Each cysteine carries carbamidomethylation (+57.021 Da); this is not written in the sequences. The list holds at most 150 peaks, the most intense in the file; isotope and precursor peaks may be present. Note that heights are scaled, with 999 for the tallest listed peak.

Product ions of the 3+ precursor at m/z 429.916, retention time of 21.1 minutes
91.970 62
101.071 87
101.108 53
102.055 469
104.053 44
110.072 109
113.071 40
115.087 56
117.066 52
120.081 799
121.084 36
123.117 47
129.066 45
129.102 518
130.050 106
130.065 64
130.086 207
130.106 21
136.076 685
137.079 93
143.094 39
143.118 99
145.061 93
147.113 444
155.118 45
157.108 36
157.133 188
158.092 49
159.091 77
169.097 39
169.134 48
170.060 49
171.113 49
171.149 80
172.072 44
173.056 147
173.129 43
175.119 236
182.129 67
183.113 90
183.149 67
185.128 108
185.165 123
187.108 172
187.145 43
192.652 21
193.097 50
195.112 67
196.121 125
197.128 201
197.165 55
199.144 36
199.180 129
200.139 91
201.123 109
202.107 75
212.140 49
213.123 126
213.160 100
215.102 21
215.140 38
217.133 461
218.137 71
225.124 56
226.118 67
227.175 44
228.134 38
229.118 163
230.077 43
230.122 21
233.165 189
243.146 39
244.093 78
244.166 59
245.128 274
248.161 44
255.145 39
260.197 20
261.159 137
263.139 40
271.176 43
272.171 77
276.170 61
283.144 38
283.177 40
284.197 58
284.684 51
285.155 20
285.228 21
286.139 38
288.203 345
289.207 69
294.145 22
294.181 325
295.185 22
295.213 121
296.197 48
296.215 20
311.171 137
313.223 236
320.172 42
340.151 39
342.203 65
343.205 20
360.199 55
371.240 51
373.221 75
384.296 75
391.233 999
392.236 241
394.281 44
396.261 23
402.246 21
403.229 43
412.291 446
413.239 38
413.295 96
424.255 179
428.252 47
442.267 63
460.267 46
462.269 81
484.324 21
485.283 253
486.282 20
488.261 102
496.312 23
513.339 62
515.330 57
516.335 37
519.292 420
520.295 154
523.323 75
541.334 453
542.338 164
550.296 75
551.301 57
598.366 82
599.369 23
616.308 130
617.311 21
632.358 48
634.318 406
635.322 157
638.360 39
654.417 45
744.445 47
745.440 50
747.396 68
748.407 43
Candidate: KALVELDGAPFK
How sure: confident, 99%
Not ruled out: none found
PTMs: none
Elemental formula: C60H98N14O17
Explained intensity: 62%
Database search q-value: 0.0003
Peak assignments: 147.113 = y1 | 294.181 = y2 | 391.233 = y3 | 196.121 = y3++ | 462.269 = y4 | 519.292 = y5 | 634.318 = y6 | 747.396 = y7 | 488.261 = y9++ | 200.139 = b2 | 313.223 = b3 | 412.291 = b4 | 541.334 = b5 | 654.417 = b6 | 129.102 = y1-H2O | 130.086 = y1-NH3 | 276.170 = y2-H2O | 373.221 = y3-H2O | 616.308 = y6-H2O | 182.129 = b2-H2O | 183.113 = b2-NH3 | 295.213 = b3-H2O | 296.197 = b3-NH3 | 394.281 = b4-H2O | 523.323 = b5-H2O | 101.108 = a1 | 285.228 = a3 | 384.296 = a4 | 513.339 = a5 | 101.071 = internal GA-CO | 129.066 = internal GA | 145.061 = internal DG-CO | 157.133 = internal AL-CO | 169.097 = internal AP | 173.056 = internal DG | 185.128 = internal AL | 185.165 = internal LV-CO | 201.123 = internal VE-CO | 213.160 = internal LV | 217.133 = internal PF-CO | 226.118 = internal GAP | 229.118 = internal VE | 244.093 = internal DGA | 245.128 = internal PF | 284.197 = internal ALV | 286.139 = internal LDG | 342.203 = internal LVE | 413.239 = internal ALVE | 102.055 = imm(E) | 120.081 = imm(F) | 121.084 = imm(F) M+1 | 218.137 = internal PF-CO M+1 | 230.122 = internal VE M+1 | 295.185 = y2 M+1 | 296.215 = b3-H2O M+1 | 343.205 = internal LVE M+1 | 392.236 = y3 M+1 | 413.295 = b4 M+1 | 520.295 = y5 M+1 | 542.338 = b5 M+1 | 617.311 = y6-H2O M+1 | 635.322 = y6 M+1

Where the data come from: Digestion: trypsin. Mass spectrometer Q Exactive, fragmentation HCD.